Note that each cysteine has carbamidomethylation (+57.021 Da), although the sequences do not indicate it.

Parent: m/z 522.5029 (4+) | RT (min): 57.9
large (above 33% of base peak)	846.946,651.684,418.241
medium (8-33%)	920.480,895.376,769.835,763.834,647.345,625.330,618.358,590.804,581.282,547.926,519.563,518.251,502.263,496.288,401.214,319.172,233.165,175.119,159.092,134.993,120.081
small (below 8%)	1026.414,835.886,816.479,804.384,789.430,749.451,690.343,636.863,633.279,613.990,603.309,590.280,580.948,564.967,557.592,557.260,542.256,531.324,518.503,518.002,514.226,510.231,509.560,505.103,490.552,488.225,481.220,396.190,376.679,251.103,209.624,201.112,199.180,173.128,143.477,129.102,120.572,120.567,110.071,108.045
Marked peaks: 175.119 = y1+, 319.172 = y3+, 418.241 = y4+, 209.624 = y4++, 531.324 = y5+, 618.358 = y6+, 496.288 = b4+, 625.330 = b5+, 1026.414 = b8+, 401.214 = y4-NH3+, 201.112 = y4-NH3++, 769.835 = b13-H2O++, 518.002 = prec-H2O++++, 518.251 = prec-NH3++++, 120.081 = imm F, 518.503 = prec-NH3++++ isotope
Candidates:
  RIPEEFESCGLLSIVGSR with a calcium ion in place of two protons (+37.947 Da); the site is not settled [toss-up]

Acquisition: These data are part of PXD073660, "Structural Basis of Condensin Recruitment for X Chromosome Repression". Origin (species): Caenorhabditis elegans. Sample conditions: treatment: BS3 cross-linking; dose: 0.5 mM BS3; extract: in-gel trypsin digest of cross-linked bands. The peptides result from digestion with trypsin. MS instrument: Orbitrap Ascend.